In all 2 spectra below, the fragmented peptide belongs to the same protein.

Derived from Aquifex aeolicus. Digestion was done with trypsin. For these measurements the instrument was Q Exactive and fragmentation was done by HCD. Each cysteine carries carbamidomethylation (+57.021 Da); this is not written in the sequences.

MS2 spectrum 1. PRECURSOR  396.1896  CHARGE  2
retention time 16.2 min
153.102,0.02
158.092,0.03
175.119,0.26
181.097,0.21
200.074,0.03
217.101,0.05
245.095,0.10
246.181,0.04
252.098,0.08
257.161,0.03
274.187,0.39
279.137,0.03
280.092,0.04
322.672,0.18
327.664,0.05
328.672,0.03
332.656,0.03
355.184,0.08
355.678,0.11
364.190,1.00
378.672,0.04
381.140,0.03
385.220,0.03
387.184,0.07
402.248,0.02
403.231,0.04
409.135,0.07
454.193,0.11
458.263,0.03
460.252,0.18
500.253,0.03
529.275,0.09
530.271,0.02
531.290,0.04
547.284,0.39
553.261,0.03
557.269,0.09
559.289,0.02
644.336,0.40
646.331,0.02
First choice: M[+15.9949]PSGEVR (confidence 0.99)
Fragment matches:
ion	m/z
y1-NH3	158.092
y1	175.119
b2-CH4SO	181.097
a2	217.101
b2	245.095
y2-NH3	257.161
y2	274.187
y6++	322.672
p-CH4SO++	364.190
y3-H2O	385.220
p-H2O++	387.184
y3	403.231
b5-CH4SO	454.193
y4	460.252
y5-H2O	529.275
y5	547.284
b6-CH4SO	553.261
y6	644.336

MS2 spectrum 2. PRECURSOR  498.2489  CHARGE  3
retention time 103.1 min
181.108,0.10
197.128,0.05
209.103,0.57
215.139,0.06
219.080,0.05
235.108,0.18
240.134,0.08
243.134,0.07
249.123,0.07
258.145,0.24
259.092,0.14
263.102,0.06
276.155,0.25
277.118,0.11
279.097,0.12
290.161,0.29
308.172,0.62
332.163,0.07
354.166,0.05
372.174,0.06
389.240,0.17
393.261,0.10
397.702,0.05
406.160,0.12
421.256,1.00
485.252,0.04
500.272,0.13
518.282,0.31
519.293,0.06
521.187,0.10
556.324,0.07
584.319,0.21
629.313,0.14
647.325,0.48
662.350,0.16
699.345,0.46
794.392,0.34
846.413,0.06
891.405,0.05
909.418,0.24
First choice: HAVLYDFEEIEK (confidence 0.99)
Fragment matches:
ion	m/z
a2	181.108
b2	209.103
int EI-CO	215.139
int DF-CO	235.108
int EI	243.134
int FE-CO	249.123
y2-H2O	258.145
int EE	259.092
int DF	263.102
y2	276.155
int FE	277.118
int YD	279.097
b3-H2O	290.161
b3	308.172
int EEI-H2O	354.166
int EEI	372.174
y3	389.240
a4	393.261
y6++	397.702
int FEE	406.160
b4	421.256
y4-H2O	500.272
y4	518.282
int DFEE	521.187
a5	556.324
b5	584.319
y5-H2O	629.313
y5	647.325
b6	699.345
y6	794.392
b7	846.413
y7-H2O	891.405
y7	909.418

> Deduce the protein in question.
Large ribosomal subunit protein uL2 (rplB, O66434).

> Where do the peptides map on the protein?
HAVLYDFEEIEK (15-26), MPSGEVR (203-209).

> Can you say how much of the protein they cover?
6% of the sequence (19 out of 304 residues).